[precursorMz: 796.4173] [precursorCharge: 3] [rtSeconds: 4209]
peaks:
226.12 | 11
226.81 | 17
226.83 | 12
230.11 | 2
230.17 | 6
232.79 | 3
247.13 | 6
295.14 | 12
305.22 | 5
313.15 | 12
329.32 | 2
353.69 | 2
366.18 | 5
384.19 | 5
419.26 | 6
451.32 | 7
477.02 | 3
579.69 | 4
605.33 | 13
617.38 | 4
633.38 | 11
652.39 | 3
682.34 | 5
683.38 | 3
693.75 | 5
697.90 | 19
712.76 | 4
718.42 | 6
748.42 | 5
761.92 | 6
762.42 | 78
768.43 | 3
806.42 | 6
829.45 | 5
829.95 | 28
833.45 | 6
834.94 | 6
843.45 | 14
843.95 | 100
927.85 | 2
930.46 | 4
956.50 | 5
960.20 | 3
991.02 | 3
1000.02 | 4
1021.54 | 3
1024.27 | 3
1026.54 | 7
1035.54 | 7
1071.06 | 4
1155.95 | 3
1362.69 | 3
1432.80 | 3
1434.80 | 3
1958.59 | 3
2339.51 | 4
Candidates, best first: {"(tmtpro)-NWIDK(tmtpro)EEYPQSAAID": 0.99}
PTMs: a TMTpro tag on the N-terminus and a TMTpro tag on K5; Elemental formula: C95[13C]14H165N21[15N]4O34; Monoisotopic mass: 2386.2302 Da; Matched intensity: 65%; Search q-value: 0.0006
What each peak is: {"226.12": "int. PQ", "230.11": "int. SAA", "247.13": "y(2)", "295.14": "int. PQS-H2O", "305.22": "tag ion", "313.15": "int. PQS", "384.19": "int. PQSA", "419.26": "b(1)", "605.33": "b(2)", "633.38": "b(5)²⁺", "697.90": "b(6)²⁺", "718.42": "b(3)", "762.42": "b(7)²⁺", "806.42": "int. DK(tmtpro)EE", "833.45": "b(4)", "834.94": "b(8)-H2O²⁺", "843.95": "b(8)²⁺", "956.50": "b(10)²⁺", "991.02": "b(11)-H2O²⁺", "1000.02": "b(11)²⁺", "1026.54": "b(12)-H2O²⁺", "1035.54": "b(12)²⁺", "1071.06": "b(13)²⁺"}

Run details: The enzyme used for digestion was trypsin. The measurements were made on Orbitrap Fusion Lumos.